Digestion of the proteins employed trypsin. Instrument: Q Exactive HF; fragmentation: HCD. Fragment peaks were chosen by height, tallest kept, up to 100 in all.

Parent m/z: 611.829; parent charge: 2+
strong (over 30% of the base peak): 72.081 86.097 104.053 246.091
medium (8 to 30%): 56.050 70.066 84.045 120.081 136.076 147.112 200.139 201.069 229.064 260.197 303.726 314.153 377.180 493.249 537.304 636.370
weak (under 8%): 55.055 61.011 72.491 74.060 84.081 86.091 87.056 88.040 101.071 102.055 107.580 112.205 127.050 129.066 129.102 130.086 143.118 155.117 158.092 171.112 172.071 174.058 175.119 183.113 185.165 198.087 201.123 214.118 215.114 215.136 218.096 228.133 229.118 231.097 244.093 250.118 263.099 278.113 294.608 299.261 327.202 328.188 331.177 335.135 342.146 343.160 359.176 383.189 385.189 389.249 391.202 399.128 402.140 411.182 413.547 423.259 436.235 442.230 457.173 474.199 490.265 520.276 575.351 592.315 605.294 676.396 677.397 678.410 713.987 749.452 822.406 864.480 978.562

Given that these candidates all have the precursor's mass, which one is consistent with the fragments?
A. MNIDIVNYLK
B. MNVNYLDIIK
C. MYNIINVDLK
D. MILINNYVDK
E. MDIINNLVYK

Option A.

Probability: 99%
Assignments:
147.112 → y1
260.197 → y2
423.259 → y3
537.304 → y4
636.370 → y5
749.452 → y6
864.480 → y7
246.091 → b2
359.176 → b3
474.199 → b4
129.102 → y1-H2O
130.086 → y1-NH3
520.276 → y4-NH3
229.064 → b2-NH3
342.146 → b3-NH3
457.173 → b4-NH3
218.096 → a2
331.177 → a3
200.139 → NI-CO internal
201.123 → ID-CO internal
214.118 → VN internal
228.133 → NI internal
229.118 → ID internal
250.118 → NY-CO internal
278.113 → NY internal
327.202 → IVN internal
328.188 → DIV internal
343.160 → NID internal
377.180 → VNY internal
442.230 → DIVN internal
490.265 → IVNY internal
72.081 → imm V
84.081 → imm K-NH3
86.097 → imm L/I
87.056 → imm N
88.040 → imm D
104.053 → imm M
136.076 → imm Y